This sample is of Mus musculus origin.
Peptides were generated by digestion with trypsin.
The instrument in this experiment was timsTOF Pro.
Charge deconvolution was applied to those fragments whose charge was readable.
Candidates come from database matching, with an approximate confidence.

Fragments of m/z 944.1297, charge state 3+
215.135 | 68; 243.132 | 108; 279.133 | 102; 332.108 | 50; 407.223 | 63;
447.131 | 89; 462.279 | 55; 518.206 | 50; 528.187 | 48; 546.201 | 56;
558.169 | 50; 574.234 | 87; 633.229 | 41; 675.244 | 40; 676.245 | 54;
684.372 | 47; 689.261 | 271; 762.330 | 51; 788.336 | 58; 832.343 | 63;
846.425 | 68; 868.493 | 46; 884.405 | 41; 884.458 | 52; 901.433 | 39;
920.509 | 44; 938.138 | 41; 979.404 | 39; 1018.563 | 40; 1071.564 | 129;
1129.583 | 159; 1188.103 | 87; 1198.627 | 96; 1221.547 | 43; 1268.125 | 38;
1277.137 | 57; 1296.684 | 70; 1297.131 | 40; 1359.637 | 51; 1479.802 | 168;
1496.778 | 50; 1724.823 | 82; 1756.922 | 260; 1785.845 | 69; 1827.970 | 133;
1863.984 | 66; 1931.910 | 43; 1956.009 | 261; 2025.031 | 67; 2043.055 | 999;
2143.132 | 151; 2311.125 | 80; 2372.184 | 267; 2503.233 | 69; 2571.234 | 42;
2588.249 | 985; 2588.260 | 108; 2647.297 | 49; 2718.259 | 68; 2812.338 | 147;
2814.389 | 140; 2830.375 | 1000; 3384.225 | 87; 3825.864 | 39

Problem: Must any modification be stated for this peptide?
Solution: No modification to report.

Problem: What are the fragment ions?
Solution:
  2830.375 precursor
  2043.055 y18
  2588.249 y23
  689.261 b6
  2372.184 y21
  1956.009 y17
  1756.922 y15
  1827.970 y16
  1071.564 y19^2
  243.132 b2
  279.133 y2
  574.234 b5
  1296.684 y11
  215.135 a2
  2025.031 y18-H2O
  407.223 y3
  788.336 b7
  462.279 int(KPHV)
  1496.778 y13
  332.108 int(SED)
  684.372 y12^2
  868.493 y7
  1221.547 b11
  2571.234 y23-NH3
  938.138 precursor-H2O^3
  1268.125 b23-NH3^2

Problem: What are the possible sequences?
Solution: LESEDDVSQAFLEAVAEEKPHVKPY, probability 99%

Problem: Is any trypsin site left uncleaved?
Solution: Zero.

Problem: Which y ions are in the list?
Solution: y2, y3, y7, y11, y12, y13, y15, y16, y17, y18, y19, y21 and y23.

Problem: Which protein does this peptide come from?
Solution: Myosin light chain kinase, smooth muscle (Mylk, Q6PDN3), residues 1808 to 1832 (shared; other genes: 1).